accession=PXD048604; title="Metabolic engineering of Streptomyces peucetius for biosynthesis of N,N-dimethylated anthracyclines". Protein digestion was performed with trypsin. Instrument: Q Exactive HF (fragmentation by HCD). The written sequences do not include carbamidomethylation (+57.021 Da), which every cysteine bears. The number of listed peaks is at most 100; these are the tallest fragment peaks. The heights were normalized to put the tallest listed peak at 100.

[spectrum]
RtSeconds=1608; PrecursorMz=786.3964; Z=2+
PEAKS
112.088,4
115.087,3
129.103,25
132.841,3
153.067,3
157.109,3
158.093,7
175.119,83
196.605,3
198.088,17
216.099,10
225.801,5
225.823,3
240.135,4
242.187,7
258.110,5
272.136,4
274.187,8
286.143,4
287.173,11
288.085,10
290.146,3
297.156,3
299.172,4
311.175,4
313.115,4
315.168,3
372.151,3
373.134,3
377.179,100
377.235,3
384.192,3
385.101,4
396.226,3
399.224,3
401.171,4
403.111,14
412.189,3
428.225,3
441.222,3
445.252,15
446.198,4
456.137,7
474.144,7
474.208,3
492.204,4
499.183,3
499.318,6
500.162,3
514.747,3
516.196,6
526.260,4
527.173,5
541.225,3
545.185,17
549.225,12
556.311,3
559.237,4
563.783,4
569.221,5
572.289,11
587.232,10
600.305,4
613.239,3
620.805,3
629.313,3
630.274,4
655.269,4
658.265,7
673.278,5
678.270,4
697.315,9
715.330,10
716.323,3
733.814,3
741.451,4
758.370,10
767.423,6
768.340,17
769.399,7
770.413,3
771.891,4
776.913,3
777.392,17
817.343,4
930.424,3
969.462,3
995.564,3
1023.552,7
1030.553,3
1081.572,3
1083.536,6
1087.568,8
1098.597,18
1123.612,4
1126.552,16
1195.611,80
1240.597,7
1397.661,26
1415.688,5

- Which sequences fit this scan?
  GSAVNPVLREGN[Deamidated]SDR (99%)

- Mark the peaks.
  175.12: y1; 290.15: y2; 377.18: y3; 492.20: y4; 549.23: y5; 678.27: y6; 572.29: y10 2+; 629.31: y11 2+; 216.10: b3; 315.17: b4; 526.26: b6; 1023.55: b10; 1195.61: b12; 1397.66: b14; 157.11: y1-H2O; 158.09: y1-NH3; 272.14: y2-H2O; 817.34: y7-NH3; 930.42: y8-NH3; 1126.55: y10-NH3; 563.78: y10-NH3 2+; 1240.60: y11-NH3; 620.81: y11-NH3 2+; 198.09: b3-H2O; 297.16: b4-H2O; 412.19: b5-NH3; 287.17: a4; 995.56: a10; 777.39: parent-H2O 2+; 112.09: imm R-NH3

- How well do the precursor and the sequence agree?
  The m/z calculates to 786.3923, so the error is +5.3 ppm.

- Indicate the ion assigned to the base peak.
  For m/z 377.179, the assignment is y3: the last 3 residues (SDR), charge 1+.

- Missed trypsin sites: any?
  1, C-terminal to R9.